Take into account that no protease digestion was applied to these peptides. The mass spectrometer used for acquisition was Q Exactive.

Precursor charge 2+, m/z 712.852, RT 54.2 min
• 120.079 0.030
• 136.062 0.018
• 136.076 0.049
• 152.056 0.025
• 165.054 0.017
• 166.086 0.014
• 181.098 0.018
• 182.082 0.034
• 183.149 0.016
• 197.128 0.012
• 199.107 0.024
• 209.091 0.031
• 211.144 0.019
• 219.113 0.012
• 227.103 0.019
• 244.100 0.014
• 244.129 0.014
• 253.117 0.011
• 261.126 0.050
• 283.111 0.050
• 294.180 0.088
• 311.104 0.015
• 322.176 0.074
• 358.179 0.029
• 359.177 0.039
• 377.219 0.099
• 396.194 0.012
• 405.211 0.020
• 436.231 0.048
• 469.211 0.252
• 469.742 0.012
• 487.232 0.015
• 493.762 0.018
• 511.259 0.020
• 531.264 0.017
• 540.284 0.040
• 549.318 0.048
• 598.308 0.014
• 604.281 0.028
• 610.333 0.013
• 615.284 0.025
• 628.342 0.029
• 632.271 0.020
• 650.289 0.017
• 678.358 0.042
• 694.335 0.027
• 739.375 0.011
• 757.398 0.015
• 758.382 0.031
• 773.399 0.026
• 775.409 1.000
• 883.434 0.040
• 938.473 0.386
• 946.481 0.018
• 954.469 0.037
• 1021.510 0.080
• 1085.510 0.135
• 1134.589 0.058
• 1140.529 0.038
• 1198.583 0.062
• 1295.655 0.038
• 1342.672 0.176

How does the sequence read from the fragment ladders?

The precursor at m/z 712.852 with charge 2+ has a neutral mass of 1423.689 Da.

Start at 19.018 (water plus a proton) and follow the y series from the C-terminus:
y1 166.086: +147.068 = F
y3 436.231: +270.145 = maybe N + R; order not shown
y4 549.318: +113.087 = L/I
y5 678.358: +129.040 = E
y6 775.409: +97.051 = P
y7 938.473: +163.064 = Y
y8 1085.510: +147.037 = M(+15.99)
y9 1198.583: +113.073 = L/I
y10 1295.655: +97.072 = P
Remaining mass between the last y ion and MH+: 129.04 = E

With a proton (1.007) as the starting point, the b ladder from the N-terminus reads:
b2 227.103: +226.096 = maybe E + P; order not shown
b 650.289: +423.186 = residues not identified by this step

That gives EPLM[Oxidation]YPEL<gap 270.145>F; these steps do not settle the rest. Leu and Ile weigh the same, so both are written L.

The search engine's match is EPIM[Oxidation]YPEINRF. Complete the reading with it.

NR weighs 270.144, for the gap of 270.145.
The peptide's calculated mass is 1423.681 Da.

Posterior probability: 99%
Annotated peaks: 775.409 y6 | 938.473 y7 | 469.211 b4-H2O | 1085.510 y8 | 1021.510 y8-CH4SO | 322.176 b3-H2O | 1198.583 y9 | 1134.589 y9-CH4SO | 261.126 int(IM[Oxidation]) | 283.111 int(M[Oxidation]Y-CO) | 136.076 immonium Y | 549.318 y4 | 436.231 y3 | 678.358 y5 | 1295.655 y10 | 209.091 b2-H2O | 758.382 y6-NH3 | 120.079 immonium F | 358.179 int(PIM[Oxidation]) | 199.107 a2 | 632.271 b5-H2O | 227.103 b2 | 211.144 int(PI) | 650.289 b5 | 183.149 int(PI-CO) | 311.104 int(M[Oxidation]Y) | 757.398 y6-H2O | 166.086 y1 | 610.333 int(PEINR) | 469.742 y7(2+)